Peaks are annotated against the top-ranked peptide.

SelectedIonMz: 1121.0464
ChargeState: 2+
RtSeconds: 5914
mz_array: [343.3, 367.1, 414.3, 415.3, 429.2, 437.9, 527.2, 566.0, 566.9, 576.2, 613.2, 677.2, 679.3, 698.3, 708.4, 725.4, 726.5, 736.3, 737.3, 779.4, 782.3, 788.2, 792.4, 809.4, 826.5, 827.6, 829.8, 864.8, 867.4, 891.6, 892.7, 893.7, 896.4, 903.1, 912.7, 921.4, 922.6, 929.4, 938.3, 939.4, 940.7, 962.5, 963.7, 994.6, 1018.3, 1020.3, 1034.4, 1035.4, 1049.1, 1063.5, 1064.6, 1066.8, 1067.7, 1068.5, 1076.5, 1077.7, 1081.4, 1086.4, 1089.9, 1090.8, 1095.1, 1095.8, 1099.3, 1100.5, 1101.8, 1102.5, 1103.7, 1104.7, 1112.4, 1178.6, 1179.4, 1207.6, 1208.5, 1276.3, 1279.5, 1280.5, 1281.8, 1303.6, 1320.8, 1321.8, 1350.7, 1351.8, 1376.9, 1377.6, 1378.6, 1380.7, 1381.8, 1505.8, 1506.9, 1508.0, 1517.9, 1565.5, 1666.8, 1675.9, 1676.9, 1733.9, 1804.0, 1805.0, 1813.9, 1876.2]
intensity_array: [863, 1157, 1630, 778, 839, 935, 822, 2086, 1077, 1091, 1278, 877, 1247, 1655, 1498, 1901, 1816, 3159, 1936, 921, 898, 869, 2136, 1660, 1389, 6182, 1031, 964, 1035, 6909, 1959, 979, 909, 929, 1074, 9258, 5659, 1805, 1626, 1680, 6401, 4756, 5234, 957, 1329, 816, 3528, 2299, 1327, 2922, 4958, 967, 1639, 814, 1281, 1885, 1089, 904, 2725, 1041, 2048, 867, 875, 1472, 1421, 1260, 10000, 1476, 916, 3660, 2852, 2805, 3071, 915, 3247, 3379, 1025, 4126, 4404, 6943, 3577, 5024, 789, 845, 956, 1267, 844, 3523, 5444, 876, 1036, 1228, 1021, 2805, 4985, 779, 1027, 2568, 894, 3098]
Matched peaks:
367.1 → y3
429.2 → b2
566.0 → y6
576.2 → b3
677.2 → b4
679.3 → y7
736.3 → y8
737.3 → y8 iso1
792.4 → b5
891.6 → b6
892.7 → b6 iso1
921.4 → y10
922.6 → y10 iso1
962.5 → b7
1034.4 → y11
1035.4 → y11 iso1
1063.5 → b8
1102.5 → b9-H2O
1178.6 → y13
1179.4 → y13 iso1
1207.6 → b10
1279.5 → y14
1320.8 → b11
1350.7 → y15
1377.6 → b12
1505.8 → b13
1675.9 → b15
1804.0 → b17
Proposed peptide: [TMT6plex]-QAFTDVATGSLGQGLGAAC[Carbamidomethyl]GM, 98%
Chemical formula: C91[13C]4H154N25[15N]O32S2 | Calculated monoisotopic mass: 2240.0768 Da | Cleavages seen: 15 of 20 | From protein: Transketolase (TKT, P29401) | Measured neutral mass: 2240.078 Da | Specificity: one end was not made by the enzyme

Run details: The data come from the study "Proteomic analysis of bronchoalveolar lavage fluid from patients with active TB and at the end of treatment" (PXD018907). The sample comes from Homo sapiens. Sample conditions: material: bronchoalveolar lavage fluid supernatant; mixed groups: active TB pretreatment and end of treatment in one TMT set; extract: albumin and IgG depleted, C18 StageTip fractionated peptides; fraction: fraction 6. The proteins were cleaved with trypsin. The mass spectrometer used was Orbitrap Fusion Lumos, with CID as the fragmentation method. MS2 resolution: low (0.5 m/z tolerance).